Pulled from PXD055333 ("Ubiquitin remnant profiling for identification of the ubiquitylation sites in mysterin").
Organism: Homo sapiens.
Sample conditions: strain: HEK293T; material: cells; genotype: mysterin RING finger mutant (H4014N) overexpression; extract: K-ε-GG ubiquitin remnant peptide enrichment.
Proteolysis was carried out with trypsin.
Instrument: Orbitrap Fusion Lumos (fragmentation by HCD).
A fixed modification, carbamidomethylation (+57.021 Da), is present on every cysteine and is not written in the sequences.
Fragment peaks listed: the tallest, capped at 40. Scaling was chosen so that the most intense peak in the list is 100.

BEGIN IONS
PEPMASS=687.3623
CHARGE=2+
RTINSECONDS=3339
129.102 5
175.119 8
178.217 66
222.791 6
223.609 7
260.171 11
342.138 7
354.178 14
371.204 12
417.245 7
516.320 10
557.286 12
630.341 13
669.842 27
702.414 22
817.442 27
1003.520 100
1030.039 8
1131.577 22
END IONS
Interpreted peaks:
175.119 → y1+ +R
417.245 → y3+ +LE
702.414 → y6+ +SVV
817.442 → y7+ +D
1003.520 → y8+ +W
1131.577 → y9+ +Q
371.204 → b2+ +K[+114.0429]Q
557.286 → b3+ +W
354.178 → b2-NH3+
Proposed peptides:
- K[+114.0429]QWDSVVLER (confidence 0.99)
Modified residues: a diglycine remnant of ubiquitin on K1; Calculated monoisotopic mass: 1372.7099 Da; Error: +0.1 ppm; From protein: Protein pelota homolog (PELO, Q9BRX2); Residues: 115-124; Organism: Homo sapiens; Order not fixed by the main ion series: S5-V7, L8-E9